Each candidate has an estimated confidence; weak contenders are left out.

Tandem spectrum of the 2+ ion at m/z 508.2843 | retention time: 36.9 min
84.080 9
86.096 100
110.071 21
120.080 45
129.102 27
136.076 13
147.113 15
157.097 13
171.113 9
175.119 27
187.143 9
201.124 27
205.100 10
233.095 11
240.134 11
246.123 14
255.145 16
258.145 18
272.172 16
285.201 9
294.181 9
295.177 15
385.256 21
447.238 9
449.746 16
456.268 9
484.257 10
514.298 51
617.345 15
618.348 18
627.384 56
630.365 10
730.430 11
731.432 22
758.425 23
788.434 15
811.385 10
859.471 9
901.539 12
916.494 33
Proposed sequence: VGTMIEIPR [secure]
Modifications: none
Elemental formula: C44H78N12O13S
Calculated mass: 1014.5532 Da
Error: +0.8 ppm
Share of listed intensity explained: 59%
Bonds covered: 8 of 8
Measured neutral mass: 1014.554 Da
Stretches of unproven order: none
Peaks accounted for: Imm-L/I (86.096), y5 (627.384), y4 (514.298), y8 (916.494), a2 (129.102), y1 (175.119), y6 (758.425), y3 (385.256), b3 (258.145), y2-17 (255.145), y2 (272.172), y8-18(2+) (449.746), b2 (157.097), int(TM) (233.095), b3-18 (240.134), b5-18 (484.257), int(TM-28) (205.100), y7 (859.471)

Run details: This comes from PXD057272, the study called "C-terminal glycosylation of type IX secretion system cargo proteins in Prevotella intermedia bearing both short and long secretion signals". Sample organism: Prevotella intermedia ATCC 25611 = DSM 20706. The study characterises C-terminal glycosylation and signal cleavage of type IX secretion system cargo proteins in Prevotella intermedia, which carry short or long C-terminal signal domains. Membrane and outer membrane vesicle fractions were partially deglycosylated, separated by SDS-PAGE into gel segments and analysed by LC-MS/MS; culture fluid proteins below 10 kDa were analysed to locate cleavage sites. The sample: strain: ATCC 25611; medium: brain-heart infusion and tryptic soy broth with hemin, vitamin K and cysteine; time: 24 h growth. Digested with trypsin. The instrument used was Orbitrap Fusion Lumos.